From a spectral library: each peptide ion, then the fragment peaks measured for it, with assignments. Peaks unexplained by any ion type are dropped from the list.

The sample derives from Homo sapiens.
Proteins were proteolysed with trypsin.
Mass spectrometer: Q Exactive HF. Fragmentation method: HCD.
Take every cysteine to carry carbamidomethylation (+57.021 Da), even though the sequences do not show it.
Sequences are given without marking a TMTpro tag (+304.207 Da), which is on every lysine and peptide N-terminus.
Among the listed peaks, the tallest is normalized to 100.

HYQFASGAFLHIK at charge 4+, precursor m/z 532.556
- 442.273 | 100 (b1)
- 136.076 | 93 (immonium Y)
- 110.072 | 83 (immonium H)
- 451.320 | 72 (y1)
- 564.404 | 52 (y2)
- 120.081 | 46 (immonium F)
- 367.201 | 38 (b3^2+)
- 605.338 | 30 (b2)
- 414.279 | 29 (a1)
- 701.464 | 29 (y3)
- 101.071 | 17 (immonium Q)
- 539.276 | 16 (b7-18^2+)
- 440.736 | 16 (b4^2+)
- 223.155 | 14 (int LH-28)
- 305.214 | 13 (cleaved tag)
- 221.640 | 13 (b1^2+)
- 351.235 | 13 (y3^2+)
- 476.254 | 13 (b5^2+)
- 251.150 | 11 (int LH)
- 583.799 | 11 (b8^2+)
- 733.396 | 10 (b3)
- 577.341 | 9 (a2)
- 292.129 | 9 (int YQ)
- 548.281 | 9 (b7^2+)
- 216.098 | 8 (int ASG)
- 363.166 | 6 (int FASG)
- 303.172 | 5 (b2^2+)
- 287.135 | 5 (int ASGA)
- 814.547 | 5 (y4)
- 434.203 | 4 (int QFAS)
- 219.113 | 4 (int FA)
- 276.134 | 4 (int QF)
- 519.770 | 3 (b6^2+)
- 510.766 | 3 (b6-18^2+)
- 398.219 | 3 (int FLH)
- 191.118 | 3 (int FA-28)
- 624.375 | 3 (y9^2+)
- 588.856 | 3 (y8^2+)
Probability: 0.99

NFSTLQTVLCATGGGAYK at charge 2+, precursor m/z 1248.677
- 451.320 | 100 (y1)
- 856.486 | 66 (y6)
- 754.406 | 62 (b4)
- 419.258 | 62 (b1)
- 867.491 | 56 (b5)
- 995.550 | 55 (b6)
- 614.384 | 54 (y2)
- 1096.597 | 47 (b7)
- 1188.600 | 46 (y9)
- 1301.688 | 44 (y10)
- 566.326 | 43 (b2)
- 957.533 | 41 (y7)
- 653.359 | 41 (b3)
- 1028.570 | 38 (y8)
- 1195.665 | 36 (b8)
- 1177.657 | 34 (b8-18)
- 799.466 | 29 (y5)
- 1308.753 | 28 (b9)
- 305.214 | 28 (cleaved tag)
- 742.441 | 27 (y4)
- 1078.585 | 24 (b7-18)
- 736.397 | 24 (b4-18)
- 685.421 | 20 (y3)
- 538.332 | 19 (a2)
- 1501.806 | 19 (y12)
- 1400.748 | 17 (y11)
- 849.479 | 17 (b5-18)
- 839.495 | 16 (a5)
- 967.552 | 13 (a6)
- 1629.847 | 11 (y13)
- 1468.770 | 10 (b10)
- 726.409 | 9 (a4)
- 1240.161 | 9 (parent-17^2+)
- 391.262 | 8 (a1)
- 1640.850 | 6 (b12)
- 625.363 | 6 (a3)
- 1612.844 | 6 (y13-17)
- 1291.720 | 6 (b9-17)
- 978.525 | 5 (b6-17)
- 1539.817 | 4 (b11)
- 2046.037 | 4 (b17)
- 1167.668 | 4 (a8)
Probability: 0.99

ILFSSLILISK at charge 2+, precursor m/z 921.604
- 418.299 | 100 (b1)
- 538.353 | 87 (y2)
- 1078.685 | 65 (b7)
- 531.384 | 60 (b2)
- 965.602 | 50 (b6)
- 764.522 | 49 (y4)
- 651.437 | 46 (y3)
- 1191.769 | 45 (b8)
- 451.321 | 44 (y1)
- 390.304 | 41 (a1)
- 678.452 | 37 (b3)
- 305.215 | 34 (cleaved tag)
- 852.517 | 34 (b5)
- 877.606 | 29 (y5)
- 947.591 | 21 (b6-18)
- 1304.852 | 17 (b9)
- 1164.756 | 16 (y8)
- 834.506 | 16 (b5-18)
- 765.486 | 15 (b4)
- 1424.908 | 12 (y10)
- 1311.823 | 12 (y9)
- 1077.722 | 11 (y7)
- 990.692 | 9 (y6)
- 937.607 | 8 (a6)
- 650.458 | 7 (a3)
- 1050.691 | 4 (a7)
- 503.387 | 4 (a2)
- 1391.890 | 4 (b10)
- 912.597 | 4 (parent-18^2+)
- 747.476 | 4 (b4-18)
- 401.239 | 4 (int SSLI)
- 824.522 | 3 (a5)
- 314.208 | 3 (int SLI)
- 227.176 | 2 (int LI)
- 1373.877 | 2 (b10-18)
Probability: 0.99

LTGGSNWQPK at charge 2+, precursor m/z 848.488
- 548.373 | 100 (y2)
- 1148.604 | 27 (b8)
- 418.298 | 27 (b1)
- 834.465 | 19 (b6)
- 1020.545 | 16 (b7)
- 676.432 | 15 (y3)
- 305.214 | 13 (cleaved tag)
- 451.321 | 13 (y1)
- 992.550 | 10 (a7)
- 659.405 | 10 (y3-17)
- 390.303 | 10 (a1)
- 519.347 | 9 (b2)
- 720.419 | 6 (b5)
- 658.421 | 6 (y3-18)
- 1120.610 | 5 (y7)
- 159.092 | 5 (immonium W)
- 1131.577 | 4 (b8-17)
- 633.391 | 4 (b4)
- 862.510 | 4 (y4)
- 576.368 | 4 (b3)
- 839.976 | 3 (parent-17^2+)
- 976.554 | 3 (y5)
- 1278.671 | 3 (y9)
- 806.465 | 3 (a6)
- 692.425 | 2 (a5)
- 1177.632 | 2 (y8)
- 530.365 | 2 (y2-18)
- 1003.525 | 2 (b7-17)
Probability: 0.99

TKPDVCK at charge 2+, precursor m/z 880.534
- 922.500 | 100 (y5)
- 838.565 | 73 (b2)
- 1050.646 | 66 (b4)
- 710.420 | 54 (y3)
- 305.214 | 45 (cleaved tag)
- 451.320 | 38 (y1)
- 611.351 | 28 (y2)
- 406.262 | 23 (b1)
- 810.571 | 16 (a2)
- 1354.800 | 13 (y6)
- 1149.716 | 12 (b5)
- 820.556 | 12 (b2-18)
- 677.904 | 10 (y6^2+)
- 525.826 | 9 (b4^2+)
- 1309.745 | 9 (b6)
- 871.527 | 8 (parent-18^2+)
- 825.448 | 5 (y4)
- 378.267 | 4 (a1)
- 645.390 | 4 (int KPD)
Probability: 0.99